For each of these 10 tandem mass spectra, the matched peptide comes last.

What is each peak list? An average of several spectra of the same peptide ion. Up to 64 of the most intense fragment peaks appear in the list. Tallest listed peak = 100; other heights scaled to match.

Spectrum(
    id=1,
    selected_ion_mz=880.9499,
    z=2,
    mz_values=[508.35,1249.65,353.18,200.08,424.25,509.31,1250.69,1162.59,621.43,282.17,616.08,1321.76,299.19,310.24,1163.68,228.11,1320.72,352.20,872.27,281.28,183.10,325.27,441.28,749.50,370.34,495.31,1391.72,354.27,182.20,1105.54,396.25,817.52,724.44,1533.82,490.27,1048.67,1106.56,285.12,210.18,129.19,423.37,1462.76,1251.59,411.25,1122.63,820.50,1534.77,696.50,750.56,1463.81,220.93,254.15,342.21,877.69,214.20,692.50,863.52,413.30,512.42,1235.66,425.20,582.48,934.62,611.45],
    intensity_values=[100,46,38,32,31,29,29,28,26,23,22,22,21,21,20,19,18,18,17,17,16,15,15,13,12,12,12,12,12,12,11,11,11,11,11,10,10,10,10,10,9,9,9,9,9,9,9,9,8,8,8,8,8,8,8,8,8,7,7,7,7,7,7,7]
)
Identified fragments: 508.35 -> y4, 1249.65 -> y15, 353.18 -> b4-NH3, 200.08 -> a2, 424.25 -> b5-NH3, 509.31 -> y4 iso1, 1250.69 -> y15 iso1, 1162.59 -> y14, 621.43 -> y5, 282.17 -> b3-NH3, 299.19 -> b3, 310.24 -> y2, 1163.68 -> y14 iso1, 228.11 -> b2, 1320.72 -> y16, 352.20 -> b4-H2O, 872.27 -> parent-H2O++, 281.28 -> b3-H2O, 441.28 -> b5, 749.50 -> y7, 370.34 -> b4, 495.31 -> b6-NH3, 1391.72 -> y17, 354.27 -> b4-NH3 iso1, 1105.54 -> y13, 1533.82 -> y19, 490.27 -> y4-H2O, 1048.67 -> y12, 1106.56 -> y13 iso1, 210.18 -> b2-H2O, 129.19 -> y1-H2O, 423.37 -> b5-H2O, 1462.76 -> y18, 411.25 -> y3, 1122.63 -> b16-H2O, 820.50 -> y8, 1534.77 -> y19 iso1, 696.50 -> y17++ or b9-NH3, 1463.81 -> y18 iso1, 342.21 -> a4, 877.69 -> y9, 692.50 -> y6, 413.30 -> a5, 512.42 -> b6, 1235.66 -> b17-H2O, 425.20 -> b5-NH3 iso1, 582.48 -> b7-NH3, 934.62 -> y10
Putative peptide: QVAAAASGGGGGGAGALPTYK
Match confidence: confident, 99%
Runners-up: none found

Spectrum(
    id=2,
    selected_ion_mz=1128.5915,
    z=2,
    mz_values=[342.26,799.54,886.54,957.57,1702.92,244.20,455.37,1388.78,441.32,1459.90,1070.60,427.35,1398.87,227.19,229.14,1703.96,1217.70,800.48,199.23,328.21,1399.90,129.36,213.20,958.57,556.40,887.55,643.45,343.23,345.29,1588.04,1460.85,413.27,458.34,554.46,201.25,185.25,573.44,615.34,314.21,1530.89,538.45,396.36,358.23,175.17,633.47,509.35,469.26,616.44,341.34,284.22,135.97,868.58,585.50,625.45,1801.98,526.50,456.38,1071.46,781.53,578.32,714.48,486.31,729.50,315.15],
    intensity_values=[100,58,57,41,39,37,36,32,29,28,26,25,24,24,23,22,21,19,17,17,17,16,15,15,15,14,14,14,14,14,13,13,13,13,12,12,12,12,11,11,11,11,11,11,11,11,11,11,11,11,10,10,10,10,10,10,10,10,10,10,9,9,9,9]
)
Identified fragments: 342.26 -> b3, 799.54 -> y7, 886.54 -> y8, 957.57 -> y9, 1702.92 -> y17, 244.20 -> y2, 455.37 -> b4, 1388.78 -> y13, 441.32 -> y4-NH3, 1459.90 -> y14, 1070.60 -> y10, 427.35 -> a4, 227.19 -> y2-NH3, 229.14 -> b2, 1703.96 -> y17 iso1, 1217.70 -> y11, 800.48 -> y7 iso1, 328.21 -> y3-NH3, 958.57 -> y9 iso1, 556.40 -> y5-NH3, 887.55 -> y8 iso1, 345.29 -> y3, 1460.85 -> y14 iso1, 458.34 -> y4, 554.46 -> b5, 201.25 -> a2, 573.44 -> y5, 314.21 -> a3, 1530.89 -> y15, 868.58 -> b9, 1801.98 -> y18, 526.50 -> a5, 456.38 -> b4 iso1, 1071.46 -> y10 iso1, 781.53 -> y7-H2O
Putative peptide: LDILVN[+0.9840]GAAGNFLASPEDLTPK
Match confidence: confident, 99%
Runners-up: none found

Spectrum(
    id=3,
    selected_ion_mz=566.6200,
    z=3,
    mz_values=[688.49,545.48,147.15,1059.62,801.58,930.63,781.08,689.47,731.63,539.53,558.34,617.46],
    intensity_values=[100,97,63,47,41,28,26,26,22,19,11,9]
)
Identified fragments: 688.49 -> y5, 147.15 -> y1, 1059.62 -> y8, 801.58 -> y6, 930.63 -> y7, 689.47 -> y5 iso1, 731.63 -> y11-H2O++
Putative peptide: M[+15.9949]AEYKEELWELLK
Match confidence: fairly confident, 90%
Runners-up: none found

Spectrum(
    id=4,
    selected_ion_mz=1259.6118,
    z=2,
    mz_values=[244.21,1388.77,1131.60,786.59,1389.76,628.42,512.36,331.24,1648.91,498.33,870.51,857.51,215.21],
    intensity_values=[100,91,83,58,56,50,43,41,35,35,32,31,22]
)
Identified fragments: 244.21 -> y2, 1388.77 -> y14, 1131.60 -> y11, 786.59 -> y8, 1389.76 -> y14 iso1, 628.42 -> b6, 1648.91 -> y16, 870.51 -> b8, 857.51 -> y9
Putative peptide: LSENIALEEMGSIC[+57.0215]NAGVGDLTPK
Match confidence: fairly confident, 90%
Runners-up: none found

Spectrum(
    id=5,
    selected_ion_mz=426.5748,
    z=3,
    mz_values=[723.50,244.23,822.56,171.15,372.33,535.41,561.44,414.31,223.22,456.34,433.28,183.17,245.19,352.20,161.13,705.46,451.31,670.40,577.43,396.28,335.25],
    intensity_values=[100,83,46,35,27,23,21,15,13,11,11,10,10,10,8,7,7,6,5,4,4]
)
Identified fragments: 723.50 -> y6, 244.23 -> y2, 822.56 -> y7, 171.15 -> b2, 372.33 -> y3, 535.41 -> y4, 456.34 -> b5, 705.46 -> y6-H2O
Putative peptide: LGDGLVTSYKPK
Match confidence: confident, 99%
Runners-up: none found

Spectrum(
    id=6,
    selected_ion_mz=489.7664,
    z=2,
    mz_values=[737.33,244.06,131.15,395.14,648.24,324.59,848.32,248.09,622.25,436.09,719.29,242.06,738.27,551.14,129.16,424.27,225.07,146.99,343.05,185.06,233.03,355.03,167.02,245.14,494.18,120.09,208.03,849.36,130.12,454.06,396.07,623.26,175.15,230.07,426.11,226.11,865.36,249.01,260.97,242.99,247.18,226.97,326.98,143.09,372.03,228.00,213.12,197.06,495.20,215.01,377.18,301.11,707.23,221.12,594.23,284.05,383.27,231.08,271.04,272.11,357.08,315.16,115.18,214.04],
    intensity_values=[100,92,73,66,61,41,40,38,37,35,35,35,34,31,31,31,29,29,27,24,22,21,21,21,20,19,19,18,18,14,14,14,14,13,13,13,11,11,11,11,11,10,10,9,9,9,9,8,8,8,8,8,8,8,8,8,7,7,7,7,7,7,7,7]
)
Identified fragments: 737.33 -> y7, 395.14 -> y3, 248.09 -> y2, 622.25 -> y6, 242.06 -> b2, 738.27 -> y7 iso1, 225.07 -> b2-NH3, 146.99 -> y1, 494.18 -> y4, 120.09 -> imm F, 623.26 -> y6 iso1, 230.07 -> y2-H2O, 865.36 -> y8, 495.20 -> y4 iso1, 377.18 -> y3-H2O, 357.08 -> b3
Putative peptide: LQDGAVFTK
Match confidence: confident, 99%
Runners-up: none found

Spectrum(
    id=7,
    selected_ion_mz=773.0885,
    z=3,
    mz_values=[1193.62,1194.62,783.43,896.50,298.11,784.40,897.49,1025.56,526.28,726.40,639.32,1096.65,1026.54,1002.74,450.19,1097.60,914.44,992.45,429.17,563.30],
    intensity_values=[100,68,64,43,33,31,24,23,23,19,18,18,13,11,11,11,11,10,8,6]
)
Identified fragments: 1193.62 -> y11, 1194.62 -> y11 iso1, 783.43 -> y7, 896.50 -> y8, 784.40 -> y7 iso1, 897.49 -> y8 iso1, 1025.56 -> y9, 526.28 -> y4, 726.40 -> y6, 639.32 -> y5, 1096.65 -> y10, 1026.54 -> y9 iso1, 1002.74 -> y20++, 1097.60 -> y10 iso1, 914.44 -> b10, 429.17 -> b9++, 563.30 -> b12++
Putative peptide: LSLGGNDLSGPIPAELGSLTHLR
Match confidence: fairly confident, 90%
Runners-up: none found

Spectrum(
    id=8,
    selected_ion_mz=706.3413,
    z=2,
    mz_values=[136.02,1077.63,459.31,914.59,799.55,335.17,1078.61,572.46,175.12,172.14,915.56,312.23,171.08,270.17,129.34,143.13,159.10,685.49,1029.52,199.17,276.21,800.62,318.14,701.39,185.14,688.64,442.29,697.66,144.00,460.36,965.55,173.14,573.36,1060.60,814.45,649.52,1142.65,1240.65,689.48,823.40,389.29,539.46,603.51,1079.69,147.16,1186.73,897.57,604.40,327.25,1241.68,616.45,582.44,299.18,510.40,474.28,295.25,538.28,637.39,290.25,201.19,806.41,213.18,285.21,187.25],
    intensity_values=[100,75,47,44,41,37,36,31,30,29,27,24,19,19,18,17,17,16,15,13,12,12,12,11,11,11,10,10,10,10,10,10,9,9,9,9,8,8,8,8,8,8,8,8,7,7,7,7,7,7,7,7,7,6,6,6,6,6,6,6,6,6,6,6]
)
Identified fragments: 136.02 -> imm Y, 1077.63 -> y8, 459.31 -> y3, 914.59 -> y7, 799.55 -> y6, 335.17 -> b3, 1078.61 -> y8 iso1, 572.46 -> y4, 175.12 -> y1, 172.14 -> b2, 915.56 -> y7 iso1, 312.23 -> y2, 685.49 -> y5, 800.62 -> y6 iso1, 318.14 -> b3-NH3, 442.29 -> y3-NH3, 697.66 -> parent-H2O++, 460.36 -> y3 iso1, 573.36 -> y4 iso1, 1060.60 -> y8-NH3, 649.52 -> y10++, 1240.65 -> y9, 823.40 -> b7-NH3, 539.46 -> y8++, 897.57 -> y7-NH3, 1241.68 -> y9 iso1, 295.25 -> y2-NH3
Putative peptide: NGYYDNLIFHR
Match confidence: confident, 99%
Runners-up: none found

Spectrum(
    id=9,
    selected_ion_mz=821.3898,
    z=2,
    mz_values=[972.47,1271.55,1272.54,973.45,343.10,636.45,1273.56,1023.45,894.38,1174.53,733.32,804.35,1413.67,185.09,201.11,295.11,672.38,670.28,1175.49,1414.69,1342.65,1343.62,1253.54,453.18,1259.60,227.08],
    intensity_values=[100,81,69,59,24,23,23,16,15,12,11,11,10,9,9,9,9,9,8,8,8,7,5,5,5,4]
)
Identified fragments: 972.47 -> y10, 1271.55 -> y13, 1272.54 -> y13 iso1, 973.45 -> y10 iso1, 343.10 -> a4, 636.45 -> y13++, 1023.45 -> a12, 1174.53 -> y12, 733.32 -> y7, 804.35 -> y8, 1413.67 -> y15, 201.11 -> a2, 670.28 -> b7, 1175.49 -> y12 iso1, 1414.69 -> y15 iso1, 1342.65 -> y14, 1343.62 -> y14 iso1
Putative peptide: MPAAPSDPAAAAAMVDR
Match confidence: confident, 99%
Runners-up: none found

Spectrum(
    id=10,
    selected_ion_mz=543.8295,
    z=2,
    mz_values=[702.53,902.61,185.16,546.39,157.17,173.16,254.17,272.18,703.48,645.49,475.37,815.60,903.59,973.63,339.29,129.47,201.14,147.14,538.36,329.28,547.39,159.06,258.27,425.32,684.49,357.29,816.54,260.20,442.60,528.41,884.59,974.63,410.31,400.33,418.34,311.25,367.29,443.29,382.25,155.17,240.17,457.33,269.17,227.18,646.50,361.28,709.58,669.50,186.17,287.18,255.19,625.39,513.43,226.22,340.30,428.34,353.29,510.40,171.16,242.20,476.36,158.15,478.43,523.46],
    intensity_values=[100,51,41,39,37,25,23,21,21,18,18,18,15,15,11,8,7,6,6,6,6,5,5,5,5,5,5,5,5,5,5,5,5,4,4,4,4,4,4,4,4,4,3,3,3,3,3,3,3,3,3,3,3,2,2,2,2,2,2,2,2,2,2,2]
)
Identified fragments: 702.53 -> y8, 902.61 -> y10, 185.16 -> b2, 546.39 -> y6, 157.17 -> a2, 254.17 -> b3-H2O, 272.18 -> b3, 703.48 -> y8 iso1, 645.49 -> y7, 475.37 -> y5, 815.60 -> y9, 903.59 -> y10 iso1, 973.63 -> y11, 147.14 -> y1, 547.39 -> y6 iso1, 684.49 -> y8-H2O, 357.29 -> a4, 816.54 -> y9 iso1, 260.20 -> y2, 528.41 -> y6-H2O, 884.59 -> y10-H2O, 974.63 -> y11 iso1, 400.33 -> y4-H2O, 418.34 -> y4, 367.29 -> b4-H2O, 457.33 -> y5-H2O, 646.50 -> y7 iso1, 361.28 -> y3, 669.50 -> b8, 513.43 -> a6, 476.36 -> y5 iso1, 523.46 -> b6-H2O
Putative peptide: LASLGVAGGTIK
Match confidence: confident, 99%
Runners-up: none found

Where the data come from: Sample: Zea mays. Tandem mass spectra were obtained by HCD. The fragment scans are low resolution (about ±0.5 m/z).